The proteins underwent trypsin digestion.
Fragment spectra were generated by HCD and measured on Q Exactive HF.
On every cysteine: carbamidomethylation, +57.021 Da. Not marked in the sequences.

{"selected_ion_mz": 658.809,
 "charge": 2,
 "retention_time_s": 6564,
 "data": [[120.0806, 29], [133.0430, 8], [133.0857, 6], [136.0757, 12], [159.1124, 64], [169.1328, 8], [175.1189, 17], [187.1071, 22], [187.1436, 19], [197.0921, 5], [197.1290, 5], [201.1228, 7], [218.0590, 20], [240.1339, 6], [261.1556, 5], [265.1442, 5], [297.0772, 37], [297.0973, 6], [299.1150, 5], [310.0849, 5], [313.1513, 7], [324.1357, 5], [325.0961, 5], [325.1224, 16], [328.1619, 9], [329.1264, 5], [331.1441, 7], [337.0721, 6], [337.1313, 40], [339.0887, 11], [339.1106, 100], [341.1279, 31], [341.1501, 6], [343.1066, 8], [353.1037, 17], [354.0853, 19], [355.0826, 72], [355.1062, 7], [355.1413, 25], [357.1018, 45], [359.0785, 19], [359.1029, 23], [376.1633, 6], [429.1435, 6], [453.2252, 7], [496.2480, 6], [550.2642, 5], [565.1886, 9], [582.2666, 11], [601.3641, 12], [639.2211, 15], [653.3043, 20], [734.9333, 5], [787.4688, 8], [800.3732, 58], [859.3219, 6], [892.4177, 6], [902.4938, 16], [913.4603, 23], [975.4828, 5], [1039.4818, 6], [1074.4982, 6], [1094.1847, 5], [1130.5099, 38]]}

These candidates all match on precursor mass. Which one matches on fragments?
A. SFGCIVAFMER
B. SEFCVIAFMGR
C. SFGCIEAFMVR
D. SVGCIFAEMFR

D
Totals of matched b and y ions: 3 for A, 1 for B, 1 for C and 8 for D.

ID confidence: 0.99
Marked peaks:
mz,ion
120.0806,immonium F
133.0430,immonium C(cam)
159.1124,a2
175.1189,y1
187.1071,b2
331.1441,int(GCI)
453.2252,y3
582.2666,y4
653.3043,y5
800.3732,y6
913.4603,y7
1130.5099,y9